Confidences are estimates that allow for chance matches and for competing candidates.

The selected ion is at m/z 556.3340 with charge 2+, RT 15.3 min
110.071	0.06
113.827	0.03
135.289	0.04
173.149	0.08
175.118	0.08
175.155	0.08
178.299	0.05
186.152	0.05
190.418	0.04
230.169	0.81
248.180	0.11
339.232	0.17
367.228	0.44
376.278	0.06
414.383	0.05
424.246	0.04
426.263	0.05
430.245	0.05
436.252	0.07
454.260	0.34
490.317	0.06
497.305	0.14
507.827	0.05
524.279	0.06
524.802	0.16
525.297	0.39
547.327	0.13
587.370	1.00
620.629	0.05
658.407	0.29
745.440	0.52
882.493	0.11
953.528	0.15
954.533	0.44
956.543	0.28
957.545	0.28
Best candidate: (tmt)-HSAPGGK(tmt) - highly likely
PTMs: a TMT 6/10/11-plex tag on the N-terminus and a TMT 6/10/11-plex tag on K7
Calculated monoisotopic mass: 1110.6551 Da
Mass error: -1.5 ppm
Share of listed intensity explained: 66%
Cleavages seen: 5 of 6
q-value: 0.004
From protein: MAP7 domain-containing protein 2 (Map7d2, A2AG50)
Labelled peaks: [(587.370, "y4"), (230.169, "intact tag"), (745.440, "y6"), (367.228, "b1"), (525.297, "b3"), (454.260, "b2"), (658.407, "y5"), (339.232, "a1"), (497.305, "a3"), (547.327, "precursor-H2O++"), (436.252, "b2-H2O"), (490.317, "y3"), (110.071, "immonium H"), (376.278, "y1"), (426.263, "a2")]

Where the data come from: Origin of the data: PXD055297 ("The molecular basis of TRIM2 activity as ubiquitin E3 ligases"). The study's record names Homo sapiens and Mus musculus. Sample conditions: method: TMT isobaric labelling, high pH reversed-phase fractionation, nanoLC-MS/MS DDA; fraction: fraction 10. Digestion was done with trypsin. Fragment ions were generated by HCD.